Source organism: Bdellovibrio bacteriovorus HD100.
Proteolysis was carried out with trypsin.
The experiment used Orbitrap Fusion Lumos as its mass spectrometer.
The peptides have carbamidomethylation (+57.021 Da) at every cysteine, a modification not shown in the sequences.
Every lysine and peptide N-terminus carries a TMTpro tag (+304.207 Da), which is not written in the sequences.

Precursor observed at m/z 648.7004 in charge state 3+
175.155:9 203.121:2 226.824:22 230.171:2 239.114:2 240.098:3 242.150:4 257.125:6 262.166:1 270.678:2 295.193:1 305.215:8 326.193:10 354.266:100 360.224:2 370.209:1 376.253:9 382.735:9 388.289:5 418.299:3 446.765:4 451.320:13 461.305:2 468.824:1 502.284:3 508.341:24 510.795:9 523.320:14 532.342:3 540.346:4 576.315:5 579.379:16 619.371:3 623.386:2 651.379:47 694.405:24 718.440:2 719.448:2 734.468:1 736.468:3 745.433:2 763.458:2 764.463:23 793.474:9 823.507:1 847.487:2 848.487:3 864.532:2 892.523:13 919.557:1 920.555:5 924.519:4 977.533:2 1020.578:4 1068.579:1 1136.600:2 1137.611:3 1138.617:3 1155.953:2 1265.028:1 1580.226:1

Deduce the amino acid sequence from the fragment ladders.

Precursor record: m/z 648.7004 | charge 3+ | neutral mass 1943.079 Da.

We read the y series from the C-terminus, starting from water plus a proton (19.018):
y1 451.320: +432.302 = K(+304.21)
y2 508.341: +57.021 = G
y3 579.379: +71.038 = A
y4 694.405: +115.026 = D
y5 793.474: +99.069 = V
y6 924.519: +131.045 = M
Whole peptide (MH+) minus the last y ion: 1019.57 = residues left unassigned

b series (read from the N-terminus; start 1.007, a proton):
b1 376.253: +375.246 = A with the terminal +304.21
b2 523.320: +147.067 = F
b3 651.379: +128.059 = Q
b4 764.463: +113.084 = L/I
b5 892.523: +128.060 = Q
b6 1020.578: +128.055 = Q

AFQLQQMVDAGK, calculated mass 1943.080 Da, is the peptide that was matched. Caveat: nothing in these steps tells L from I.

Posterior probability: 0.99
Fragment annotation: QL internal 242.150, QQ internal 257.125, intact tag 305.215, QLQ internal 370.209, b1 376.253, y1 451.320, y2 508.341, b2 523.320, y3 579.379, a3 623.386, b3 651.379, y4 694.405, a4 736.468, b4 764.463, y5 793.474, a5 864.532, b5 892.523, y6 924.519, b6 1020.578
Apparently also in the isolation window: INSVEEFIKPGQSVK, 4+, precursor 647.64. Ions: b2 532.342, b3 619.371, b4 718.440, b5 847.487, y6 919.557